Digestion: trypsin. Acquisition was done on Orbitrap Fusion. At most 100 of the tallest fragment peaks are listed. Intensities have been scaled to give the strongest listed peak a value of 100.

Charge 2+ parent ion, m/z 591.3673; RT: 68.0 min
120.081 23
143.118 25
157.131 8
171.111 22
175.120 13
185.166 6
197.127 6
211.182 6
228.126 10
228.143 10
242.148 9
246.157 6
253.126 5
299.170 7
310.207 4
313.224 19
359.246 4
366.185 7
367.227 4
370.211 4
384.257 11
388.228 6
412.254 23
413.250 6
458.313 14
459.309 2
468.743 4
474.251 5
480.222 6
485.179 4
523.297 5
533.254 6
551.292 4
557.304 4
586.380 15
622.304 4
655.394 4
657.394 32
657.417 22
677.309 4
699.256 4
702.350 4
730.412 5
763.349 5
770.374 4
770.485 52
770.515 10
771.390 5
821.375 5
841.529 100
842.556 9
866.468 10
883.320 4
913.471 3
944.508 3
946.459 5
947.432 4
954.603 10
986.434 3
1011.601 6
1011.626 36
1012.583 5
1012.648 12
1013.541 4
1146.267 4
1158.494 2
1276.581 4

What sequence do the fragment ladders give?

The neutral mass of the precursor (m/z 591.3673, 2+) is 1180.720 Da.

The y series goes from the C-terminus, and its starting value is water plus a proton (19.018):
y1 175.120: +156.102 = R
y2 246.157: +71.037 = A
y3 359.246: +113.089 = L/I
y4 458.313: +99.067 = V
y6 657.394: +199.081 = a gap consistent with A + Q
y7 770.485: +113.091 = L/I
y8 841.529: +71.044 = A
y9 954.603: +113.074 = L/I
y10 1011.626: +57.023 = G
Between the last y ion and the whole peptide (MH+): 170.10 = a gap consistent with A + V, or G + L/I

Starting from a proton (1.007), the b series reads from the N-terminus:
b2 171.111: +170.104 = a gap consistent with A + V, or G + L/I
b(n) 412.254: +241.143 = a gap consistent with L/I + Q

That gives (170.104 Da)GLAL(199.081 Da)VLAR; these steps do not settle the rest. L stands for leucine or isoleucine, which have the same mass.

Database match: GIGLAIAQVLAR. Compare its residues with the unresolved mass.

GI weighs 170.106, for the gap of 170.104.
AQ weighs 199.096, for the gap of 199.081.
Whole peptide: calculated 1180.729 Da, measured 1180.720.

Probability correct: 99%
Peak annotations: 143.12 -> a2, 171.11 -> b2, 175.12 -> y1, 228.14 -> y2-H2O, 242.15 -> int GLA, 246.16 -> y2, 299.17 -> int AQV, 359.25 -> y3, 384.26 -> a5, 412.25 -> b5, 458.31 -> y4, 657.39 -> y6, 770.49 -> y7, 841.53 -> y8, 954.60 -> y9, 1011.63 -> y10